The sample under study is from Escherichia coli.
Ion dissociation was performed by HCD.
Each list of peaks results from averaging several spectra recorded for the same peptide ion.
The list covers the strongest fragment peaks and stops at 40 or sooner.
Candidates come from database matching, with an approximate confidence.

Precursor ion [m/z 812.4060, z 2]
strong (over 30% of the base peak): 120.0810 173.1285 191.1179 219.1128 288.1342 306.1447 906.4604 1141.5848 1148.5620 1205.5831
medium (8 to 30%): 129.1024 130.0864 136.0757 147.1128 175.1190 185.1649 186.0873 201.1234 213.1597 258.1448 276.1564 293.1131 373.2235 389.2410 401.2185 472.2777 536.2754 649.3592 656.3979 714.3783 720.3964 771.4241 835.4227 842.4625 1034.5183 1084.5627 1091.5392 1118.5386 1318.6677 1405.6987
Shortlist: {"AFSIGGGQADALM[Oxidation]LEK": "99%"}
PTMs: oxidation on M13; Share of listed intensity explained: 90%; Protein match: Antigen 43 (flu, P39180); Protein's organism: Escherichia coli; Stretches of unproven order: A1-F2
Fragment assignments: {"imm. F": 120.0810, "y1-H2O": 129.1024, "y1-NH3": 130.0864, "y1": 147.1128, "SI-CO internal": 173.1285, "GQ internal": 186.0873, "a2": 191.1179, "SI internal": 201.1234, "b2": 219.1128, "y2-H2O": 258.1448, "y2": 276.1564, "b3-H2O": 288.1342, "b3": 306.1447, "y3": 389.2410, "b4-H2O": 401.2185, "y4-CH4SO": 472.2777, "y4": 536.2754, "y5": 649.3592, "y6-CH4SO": 656.3979, "y6": 720.3964, "y7-CH4SO": 771.4241, "y7": 835.4227, "y8-CH4SO": 842.4625, "y8": 906.4604, "y9": 1034.5183, "y11-CH4SO": 1084.5627, "y10": 1091.5392, "y12-CH4SO": 1141.5848, "y11": 1148.5620, "y12": 1205.5831, "y13": 1318.6677, "y14": 1405.6987}